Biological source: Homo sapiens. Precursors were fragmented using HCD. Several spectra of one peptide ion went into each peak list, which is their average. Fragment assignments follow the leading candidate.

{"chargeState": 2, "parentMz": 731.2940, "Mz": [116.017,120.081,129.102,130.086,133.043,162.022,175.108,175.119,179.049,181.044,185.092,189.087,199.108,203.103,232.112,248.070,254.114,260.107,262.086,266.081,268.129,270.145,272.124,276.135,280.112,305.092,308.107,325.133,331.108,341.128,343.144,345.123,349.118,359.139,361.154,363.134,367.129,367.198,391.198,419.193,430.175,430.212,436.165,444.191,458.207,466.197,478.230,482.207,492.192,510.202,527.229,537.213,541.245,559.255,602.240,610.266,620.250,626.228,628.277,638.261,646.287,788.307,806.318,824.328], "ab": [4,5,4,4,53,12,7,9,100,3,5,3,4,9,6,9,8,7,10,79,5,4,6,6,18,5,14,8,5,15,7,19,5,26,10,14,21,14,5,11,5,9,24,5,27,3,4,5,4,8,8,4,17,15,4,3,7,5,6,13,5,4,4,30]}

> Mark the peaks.
y1 (179.05), y2 (266.08), Imm-C(cam) (133.04), y7 (824.33), PTC(+57.02)V internal (458.21), PTC(+57.02) internal (359.14), C(+57.02)FQ internal (436.17), y3 (367.13), b3-H2O (345.12), C(+57.02)F-CO internal (280.11), PTC(+57.02)-H2O internal (341.13), PTC(+57.02)VT internal (559.26), b3 (363.13), C(+57.02)F internal (308.11), b5 (638.26), TC(+57.02)V internal (361.15), TC(+57.02) internal (262.09), y2-H2O (248.07), b2 (203.10), b4 (510.20), TC(+57.02)V-H2O internal (343.14), b5-H2O (620.25), C(+57.02)V internal (260.11), a2 (175.11), C(+57.02)V-CO internal (232.11), FQ internal (276.14), PTC(+57.02)VTS internal (646.29), b2-H2O (185.09), y3-H2O (349.12), a4 (482.21), Imm-F (120.08), y5 (626.23), y7-H2O (806.32), PT internal (199.11), TC(+57.02)FQ internal (537.21), b4-H2O (492.19), a5 (610.27), y4 (466.20), TS internal (189.09)

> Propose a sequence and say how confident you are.
TTC(+57.02)FQPTC(+57.02)VTSC(+57.02)
ID confidence: confident, 99%

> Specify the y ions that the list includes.
y1, y2, y3, y4, y5 and y7.

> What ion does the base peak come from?
The ion at m/z 179.049 is y1, corresponding to the last residue (C), charge 1+.

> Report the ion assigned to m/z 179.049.
m/z 179.049: y1, the last residue (C), charge 1+.